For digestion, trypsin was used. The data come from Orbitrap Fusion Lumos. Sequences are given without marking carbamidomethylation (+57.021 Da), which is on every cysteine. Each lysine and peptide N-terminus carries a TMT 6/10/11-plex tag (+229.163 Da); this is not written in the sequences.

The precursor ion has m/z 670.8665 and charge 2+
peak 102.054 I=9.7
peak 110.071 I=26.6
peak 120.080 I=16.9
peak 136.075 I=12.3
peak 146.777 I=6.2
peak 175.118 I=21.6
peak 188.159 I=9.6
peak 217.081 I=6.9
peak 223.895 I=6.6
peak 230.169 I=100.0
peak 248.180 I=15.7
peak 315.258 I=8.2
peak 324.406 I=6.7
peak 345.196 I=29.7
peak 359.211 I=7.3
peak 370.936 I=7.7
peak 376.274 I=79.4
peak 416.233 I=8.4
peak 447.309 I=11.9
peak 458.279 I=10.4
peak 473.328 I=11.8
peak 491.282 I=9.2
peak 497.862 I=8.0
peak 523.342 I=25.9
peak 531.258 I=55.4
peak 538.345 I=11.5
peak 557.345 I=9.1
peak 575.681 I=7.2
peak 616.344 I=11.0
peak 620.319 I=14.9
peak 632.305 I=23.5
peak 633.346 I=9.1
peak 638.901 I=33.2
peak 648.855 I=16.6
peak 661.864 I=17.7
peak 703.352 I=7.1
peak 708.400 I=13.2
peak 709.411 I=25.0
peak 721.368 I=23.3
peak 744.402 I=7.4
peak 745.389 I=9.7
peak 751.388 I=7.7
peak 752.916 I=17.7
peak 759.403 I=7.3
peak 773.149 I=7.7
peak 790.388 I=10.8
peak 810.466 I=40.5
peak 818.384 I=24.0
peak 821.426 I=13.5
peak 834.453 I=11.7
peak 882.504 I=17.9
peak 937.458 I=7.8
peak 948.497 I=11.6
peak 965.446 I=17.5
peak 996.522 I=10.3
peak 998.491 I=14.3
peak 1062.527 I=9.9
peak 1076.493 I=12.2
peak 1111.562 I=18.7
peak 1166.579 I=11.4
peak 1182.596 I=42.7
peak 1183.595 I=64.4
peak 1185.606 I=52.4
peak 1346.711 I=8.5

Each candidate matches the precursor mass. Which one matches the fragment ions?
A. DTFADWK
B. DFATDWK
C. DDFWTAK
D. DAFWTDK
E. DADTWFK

DADTWFK, candidate E. Looking at matched b and y ions, we get 4 for A, 4 for B, 5 for C, 5 for D and 10 for E.

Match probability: 0.99
Peak assignments:
376.274: y1
523.342: y2
810.466: y4
996.522: y6
345.196: b1
416.233: b2
531.258: b3
632.305: b4
818.384: b5
965.446: b6
790.388: a5
937.458: a6
661.864: prec-H2O 2+
120.080: F immonium
230.169: whole tag